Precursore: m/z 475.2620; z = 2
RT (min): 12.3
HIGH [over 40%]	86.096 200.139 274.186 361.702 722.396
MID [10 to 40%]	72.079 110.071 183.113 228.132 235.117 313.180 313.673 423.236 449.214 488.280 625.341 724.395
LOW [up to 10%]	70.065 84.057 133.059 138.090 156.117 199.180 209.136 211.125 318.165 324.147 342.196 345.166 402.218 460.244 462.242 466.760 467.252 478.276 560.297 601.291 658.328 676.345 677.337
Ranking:
1. NLPHVDVR, probability 0.95
Modifications: none | Chemical formula: C41H68N14O12 | Mass error: -4.9 ppm | Bond coverage: 4 of 7 | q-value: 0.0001 | Taxon: Pseudomonas taiwanensis | Neutral mass: 948.509 Da | Residues the ladder does not order: N1-L2, V5-D6, V7-R8
Matched peaks:
274.186  y(2)
488.280  y(4)
625.341  y(5)
313.180  y(5)^2+
722.396  y(6)
361.702  y(6)^2+
228.132  b(2)
462.242  b(4)
676.345  b(6)
658.328  b(6)-18
200.139  a(2)
466.760  prec-17^2+
235.117  internal PH
449.214  internal PHVD
70.065  imm P
72.079  imm V
86.096  imm L/I
110.071  imm H

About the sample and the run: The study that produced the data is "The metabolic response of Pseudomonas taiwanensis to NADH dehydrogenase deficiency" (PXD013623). Sample origin: Pseudomonas taiwanensis. The sample: strain: VLB120; material: cells. Digestion enzyme: trypsin. Spectra from 6550 iFunnel Q-TOF LC/MS.